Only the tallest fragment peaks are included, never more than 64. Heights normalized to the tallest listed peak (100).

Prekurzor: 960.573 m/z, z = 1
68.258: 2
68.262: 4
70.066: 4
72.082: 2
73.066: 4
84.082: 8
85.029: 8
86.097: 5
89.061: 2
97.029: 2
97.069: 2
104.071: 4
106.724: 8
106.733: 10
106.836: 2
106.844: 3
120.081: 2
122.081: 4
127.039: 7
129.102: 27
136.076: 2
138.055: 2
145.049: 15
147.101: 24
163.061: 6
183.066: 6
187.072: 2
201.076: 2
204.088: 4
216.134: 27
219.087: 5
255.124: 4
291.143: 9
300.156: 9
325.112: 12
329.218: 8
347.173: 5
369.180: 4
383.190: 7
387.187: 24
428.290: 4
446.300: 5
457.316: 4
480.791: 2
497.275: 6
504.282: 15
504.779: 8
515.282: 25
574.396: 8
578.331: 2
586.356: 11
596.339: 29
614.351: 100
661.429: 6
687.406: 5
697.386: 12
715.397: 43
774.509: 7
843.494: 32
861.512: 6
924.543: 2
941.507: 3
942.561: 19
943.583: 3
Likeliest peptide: GELSKVTKV
Confidence: 99%
Modified residues: none
Calculated monoisotopic mass: 959.5651 Da
Matched intensity: 63%
Cleavages seen: 7 of 8
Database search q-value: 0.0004
Species: Homo sapiens
Residues whose order the peaks leave open: G1-E2
Fragment ions: imm(V) = 72.082, imm(K-NH3) = 84.082, imm(L/I) = 86.097, b2 = 187.072, SK internal = 216.134, b3 = 300.156, y3-H2O = 329.218, b4-H2O = 369.180, b4 = 387.187, y4-H2O = 428.290, y4 = 446.300, KVTK internal = 457.316, b5-H2O = 497.275, b5 = 515.282, y5 = 574.396, a6 = 586.356, b6-H2O = 596.339, b6 = 614.351, y6 = 661.429, a7 = 687.406, b7-H2O = 697.386, b7 = 715.397, y7 = 774.509, b8 = 843.494, prec-H2O = 942.561

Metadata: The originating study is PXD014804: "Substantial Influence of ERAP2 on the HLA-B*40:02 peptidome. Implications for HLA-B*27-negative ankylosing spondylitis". Origin (species): Homo sapiens. Sample conditions: strain: HMy2.C1R transfected with HLA-B*40:02; material: B lymphoblastoid cells; extract: HLA class I-bound peptides (W6/32 immunoaffinity, acid elution). No protease step here; the peptides were measured undigested. Fragmentation: HCD; instrument: Q Exactive.